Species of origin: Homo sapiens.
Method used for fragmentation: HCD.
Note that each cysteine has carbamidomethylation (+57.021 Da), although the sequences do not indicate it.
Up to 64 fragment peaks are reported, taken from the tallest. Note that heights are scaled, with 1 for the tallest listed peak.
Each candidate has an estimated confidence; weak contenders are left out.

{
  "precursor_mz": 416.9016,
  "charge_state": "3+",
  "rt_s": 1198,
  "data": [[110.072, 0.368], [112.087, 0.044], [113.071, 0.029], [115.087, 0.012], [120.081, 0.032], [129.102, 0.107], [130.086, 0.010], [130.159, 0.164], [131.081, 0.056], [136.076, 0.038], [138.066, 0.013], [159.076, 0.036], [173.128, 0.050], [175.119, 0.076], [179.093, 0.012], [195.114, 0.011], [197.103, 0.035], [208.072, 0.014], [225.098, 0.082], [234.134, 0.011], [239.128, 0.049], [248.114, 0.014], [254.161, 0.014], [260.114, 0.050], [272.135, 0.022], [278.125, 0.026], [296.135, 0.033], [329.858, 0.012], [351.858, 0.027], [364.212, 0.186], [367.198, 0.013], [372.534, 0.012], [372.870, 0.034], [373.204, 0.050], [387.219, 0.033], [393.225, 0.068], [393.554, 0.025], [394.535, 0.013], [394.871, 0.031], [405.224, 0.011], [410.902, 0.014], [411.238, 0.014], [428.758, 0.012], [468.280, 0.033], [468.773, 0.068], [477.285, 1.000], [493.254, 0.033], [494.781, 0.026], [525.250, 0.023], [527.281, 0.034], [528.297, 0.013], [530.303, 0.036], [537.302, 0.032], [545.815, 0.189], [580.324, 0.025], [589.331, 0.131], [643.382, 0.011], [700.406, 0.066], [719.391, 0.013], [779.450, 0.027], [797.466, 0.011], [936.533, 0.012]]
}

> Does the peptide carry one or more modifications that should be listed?
None.

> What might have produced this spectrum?
ASHPRGLLQNR (0.99)

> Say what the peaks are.
  175.119 y1+
  530.303 y4+
  643.382 y5+
  700.406 y6+
  428.758 y7++
  477.285 y8++
  545.815 y9++
  364.212 y9+++
  589.331 y10++
  393.225 y10+++
  159.076 b2+
  296.135 b3+
  719.391 b7+
  272.135 y2-NH3+
  936.533 y8-NH3+
  468.773 y8-NH3++
  537.302 y9-NH3++
  580.324 y10-H2O++
  278.125 b3-H2O+
  131.081 a2+
  410.902 p-H2O+++
  197.103 int. SH-CO
  225.098 int. SH
  254.161 int. PR
  110.072 Imm-H
  112.087 Imm-R-NH3
  411.238 p-H2O+++ isotope